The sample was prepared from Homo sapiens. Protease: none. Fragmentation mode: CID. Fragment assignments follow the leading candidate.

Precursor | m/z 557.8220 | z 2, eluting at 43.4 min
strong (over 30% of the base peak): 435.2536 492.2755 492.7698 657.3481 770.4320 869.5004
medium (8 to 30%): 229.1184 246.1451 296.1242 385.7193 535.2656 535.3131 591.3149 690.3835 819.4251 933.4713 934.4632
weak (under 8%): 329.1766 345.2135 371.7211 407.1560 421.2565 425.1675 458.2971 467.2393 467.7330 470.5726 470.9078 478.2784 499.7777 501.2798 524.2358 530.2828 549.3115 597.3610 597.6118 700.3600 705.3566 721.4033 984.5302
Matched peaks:
492.2755	b8++
869.5004	b7
657.3481	b5
770.4320	b6
435.2536	b7++
385.7193	b6++
246.1451	y2
229.1184	y2-NH3
345.2135	y3
329.1766	b5++
458.2971	y4
549.3115	prec-NH3++
Best match: TRYHVLVNL (prob. 0.99)
Mods: none
Theoretical neutral mass: 1113.6295 Da
Mass error: -0.0 ppm
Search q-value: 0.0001
Protein match: U5 small nuclear ribonucleoprotein 200 kDa helicase (SNRNP200, O75643)
Protein positions: 167-175
Organism: Homo sapiens
Measured neutral mass: 1113.629 Da
Probable co-eluting peptide: FSKDIVENY (2+, m/z 557.77): y2 296.1242, y3 425.1675, y4 524.2358, b5 591.3149, b6 690.3835, b7 819.4251, b8 933.4713